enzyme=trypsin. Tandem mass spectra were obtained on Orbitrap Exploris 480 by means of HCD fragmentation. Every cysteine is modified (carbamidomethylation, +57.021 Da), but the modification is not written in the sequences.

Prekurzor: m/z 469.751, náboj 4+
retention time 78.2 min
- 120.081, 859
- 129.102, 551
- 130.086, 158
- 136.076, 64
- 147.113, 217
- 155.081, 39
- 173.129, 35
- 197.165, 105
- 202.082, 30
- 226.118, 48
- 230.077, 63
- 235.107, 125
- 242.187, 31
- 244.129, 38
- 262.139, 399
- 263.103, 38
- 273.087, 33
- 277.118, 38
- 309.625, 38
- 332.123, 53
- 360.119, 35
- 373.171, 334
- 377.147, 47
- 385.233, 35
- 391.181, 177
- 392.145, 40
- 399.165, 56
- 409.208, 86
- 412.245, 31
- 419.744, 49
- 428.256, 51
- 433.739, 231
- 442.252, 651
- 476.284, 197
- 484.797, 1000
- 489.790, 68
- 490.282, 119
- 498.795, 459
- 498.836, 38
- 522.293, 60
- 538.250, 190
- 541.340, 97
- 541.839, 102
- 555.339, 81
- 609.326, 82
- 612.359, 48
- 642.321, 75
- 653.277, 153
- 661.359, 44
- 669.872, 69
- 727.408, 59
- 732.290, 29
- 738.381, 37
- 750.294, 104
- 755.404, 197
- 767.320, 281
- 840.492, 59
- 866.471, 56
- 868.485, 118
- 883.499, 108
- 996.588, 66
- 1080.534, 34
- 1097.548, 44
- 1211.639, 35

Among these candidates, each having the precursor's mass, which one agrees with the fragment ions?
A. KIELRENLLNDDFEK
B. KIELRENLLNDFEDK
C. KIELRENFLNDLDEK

B, i.e. KIELRENLLNDFEDK. b and y ions with a match: 13 for A, 15 for B and 6 for C.

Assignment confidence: secure, 99%
Identified fragments: 147.113 y1 | 262.139 y2 | 391.181 y3 | 538.250 y4 | 653.277 y5 | 767.320 y6 | 242.187 b2 | 385.233 b6++ | 883.499 b7 | 442.252 b7++ | 996.588 b8 | 498.795 b8++ | 555.339 b9++ | 612.359 b10++ | 669.872 b11++ | 129.102 y1-H2O | 130.086 y1-NH3 | 244.129 y2-H2O | 373.171 y3-H2O | 750.294 y6-NH3 | 866.471 b7-NH3 | 433.739 b7-NH3++ | 489.790 b8-H2O++ | 490.282 b8-NH3++ | 661.359 b11-NH3++ | 202.082 int ND-CO | 230.077 int ND | 235.107 int DF-CO | 263.103 int DF | 277.118 int FE | 377.147 int NDF | 392.145 int DFE | 120.081 imm F